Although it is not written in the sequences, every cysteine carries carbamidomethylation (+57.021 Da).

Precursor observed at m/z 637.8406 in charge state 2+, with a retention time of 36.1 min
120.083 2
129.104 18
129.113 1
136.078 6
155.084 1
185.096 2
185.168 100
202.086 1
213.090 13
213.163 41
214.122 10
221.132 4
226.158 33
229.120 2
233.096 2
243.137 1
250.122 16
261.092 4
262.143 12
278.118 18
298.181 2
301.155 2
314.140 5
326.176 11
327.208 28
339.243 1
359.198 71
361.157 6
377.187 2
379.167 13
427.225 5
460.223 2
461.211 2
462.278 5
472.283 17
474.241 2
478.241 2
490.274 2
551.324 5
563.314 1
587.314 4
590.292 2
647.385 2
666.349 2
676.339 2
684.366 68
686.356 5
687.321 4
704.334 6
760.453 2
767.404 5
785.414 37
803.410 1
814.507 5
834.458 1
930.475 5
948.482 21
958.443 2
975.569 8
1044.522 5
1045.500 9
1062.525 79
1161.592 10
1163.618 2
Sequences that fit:
- IVNYTPDLPKD	near certain, 99%
Mods: none
Molecular formula: C58H91N13O19
Calculated monoisotopic mass: 1273.6554 Da
Precursor mass error: +8.8 ppm
Matched intensity: 88%
Backbone bonds with an ion: 9 of 10
Organism: Homo sapiens
Neutral mass: 1273.667 Da
Stretches of unproven order: K10-D11
Peak identities: 136.08: immonium Y, 185.10: internal PD-CO, 185.17: a2, 213.09: internal PD, 213.16: b2, 214.12: internal VN, 226.16: internal PK, 229.12: internal DL, 250.12: internal NY-CO, 262.14: y2, 278.12: internal NY, 314.14: internal TPD, 326.18: internal PDL, 327.21: b3, 339.24: internal LPK, 359.20: y3, 361.16: internal NYT-H2O, 377.19: internal VNY, 379.17: internal NYT, 427.23: internal TPDL, 462.28: a4, 472.28: y4, 490.27: b4, 551.32: internal PDLPK, 587.31: y5, 666.35: y6-H2O, 684.37: y6, 767.40: y7-H2O, 785.41: y7, 803.41: b7, 930.48: y8-H2O, 948.48: y8, 1044.52: y9-H2O, 1045.50: y9-NH3, 1062.53: y9, 1161.59: y10

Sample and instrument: organism=Homo sapiens. The experiment used HCD for fragmentation.